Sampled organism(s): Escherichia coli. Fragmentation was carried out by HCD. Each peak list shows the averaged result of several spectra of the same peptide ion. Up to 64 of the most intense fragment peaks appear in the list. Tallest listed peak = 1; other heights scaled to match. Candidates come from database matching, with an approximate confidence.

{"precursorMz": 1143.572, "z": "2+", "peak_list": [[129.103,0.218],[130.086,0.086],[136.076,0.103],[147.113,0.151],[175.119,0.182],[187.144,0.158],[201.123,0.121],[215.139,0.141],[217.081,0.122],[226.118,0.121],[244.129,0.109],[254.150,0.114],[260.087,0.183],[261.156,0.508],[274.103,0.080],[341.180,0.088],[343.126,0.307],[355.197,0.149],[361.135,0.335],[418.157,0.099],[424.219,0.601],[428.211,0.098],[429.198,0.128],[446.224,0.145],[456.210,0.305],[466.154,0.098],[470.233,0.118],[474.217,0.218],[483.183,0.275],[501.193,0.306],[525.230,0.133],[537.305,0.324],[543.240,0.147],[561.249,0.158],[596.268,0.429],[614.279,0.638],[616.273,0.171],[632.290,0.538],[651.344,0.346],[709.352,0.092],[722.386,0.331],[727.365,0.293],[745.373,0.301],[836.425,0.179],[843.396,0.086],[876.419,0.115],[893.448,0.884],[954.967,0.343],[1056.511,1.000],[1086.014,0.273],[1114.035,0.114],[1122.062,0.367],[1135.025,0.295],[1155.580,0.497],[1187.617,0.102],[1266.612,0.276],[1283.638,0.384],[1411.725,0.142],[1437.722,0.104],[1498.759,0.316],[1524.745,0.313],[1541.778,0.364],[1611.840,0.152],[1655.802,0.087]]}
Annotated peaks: 147.113 (y1); 261.156 (y2); 424.219 (y3); 537.305 (y4); 651.344 (y5); 722.386 (y6); 836.425 (y7); 893.448 (y8); 1056.511 (y9); 1155.580 (y10); 1283.638 (y11); 1411.725 (y12); 1541.778 (y13); 260.087 (b3); 361.135 (b4); 474.217 (b5); 561.249 (b6); 632.290 (b7); 745.373 (b8); 129.103 (y1-18); 130.086 (y1-17); 244.129 (y2-17); 876.419 (y8-17); 1266.612 (y11-17); 1524.745 (y13-17); 343.126 (b4-18); 456.210 (b5-18); 543.240 (b6-18); 614.279 (b7-18); 727.365 (b8-18); 446.224 (a5); 187.144 (internal TL-28); 201.123 (internal LS); 215.139 (internal TL); 217.081 (internal DT); 274.103 (internal GDT); 136.076 (imm(Y))
Call: SGDTLSAIS(carb)KQVYGNANLYNK [99%]
Elemental formula: C98H156N28O35
Species: Escherichia coli
Residues the ladder does not order: S1-D3